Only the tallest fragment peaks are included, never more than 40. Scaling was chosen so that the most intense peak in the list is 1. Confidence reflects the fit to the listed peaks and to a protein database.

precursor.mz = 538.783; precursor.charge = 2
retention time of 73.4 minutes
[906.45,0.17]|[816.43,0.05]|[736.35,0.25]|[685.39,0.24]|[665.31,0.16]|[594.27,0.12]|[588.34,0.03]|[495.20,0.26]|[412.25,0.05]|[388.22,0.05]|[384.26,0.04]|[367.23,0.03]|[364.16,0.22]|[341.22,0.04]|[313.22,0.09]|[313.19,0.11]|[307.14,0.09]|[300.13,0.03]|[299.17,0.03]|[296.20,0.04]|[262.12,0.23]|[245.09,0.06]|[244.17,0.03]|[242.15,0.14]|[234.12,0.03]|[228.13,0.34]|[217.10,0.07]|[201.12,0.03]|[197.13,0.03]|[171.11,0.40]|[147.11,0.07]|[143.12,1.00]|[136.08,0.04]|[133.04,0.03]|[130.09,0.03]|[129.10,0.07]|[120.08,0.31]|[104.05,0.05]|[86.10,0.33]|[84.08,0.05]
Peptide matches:
1. AVGLAAVMGC(cam)K | 99%
Mods: carbamidomethylation on C10
Elemental formula: C45H81N13O13S2
Matched intensity: 75%
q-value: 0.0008
Neutral mass: 1075.551 Da
Cleavage: one end was not made by the enzyme
Order not shown by the fragments: A1-V2
Peak labels: 147.11: y1 +K, 307.14: y2 +C(cam), 364.16: y3 +G, 495.20: y4 +M, 594.27: y5 +V, 665.31: y6 +A, 736.35: y7 +A, 906.45: y9 +GL, 171.11: b2 +AV, 228.13: b3 +G, 341.22: b4 +L, 412.25: b5 +A, 129.10: y1-H2O, 130.09: y1-NH3, 143.12: a2, 313.22: a4, 384.26: a5, 242.15: int GLA, 313.19: int GLAA, 84.08: imm K-NH3, 86.10: imm L/I, 104.05: imm M, 133.04: imm C(cam)

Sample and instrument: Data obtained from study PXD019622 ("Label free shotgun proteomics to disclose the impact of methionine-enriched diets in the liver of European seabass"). The sample was sourced from Dicentrarchus labrax. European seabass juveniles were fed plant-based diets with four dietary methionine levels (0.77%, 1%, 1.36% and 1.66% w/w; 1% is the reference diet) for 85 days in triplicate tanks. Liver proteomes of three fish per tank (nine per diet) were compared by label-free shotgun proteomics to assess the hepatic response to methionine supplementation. The sample: material: liver; time: 85 days of feeding. The protein sample was treated with trypsin for digestion. Acquisition instrument: Q Exactive.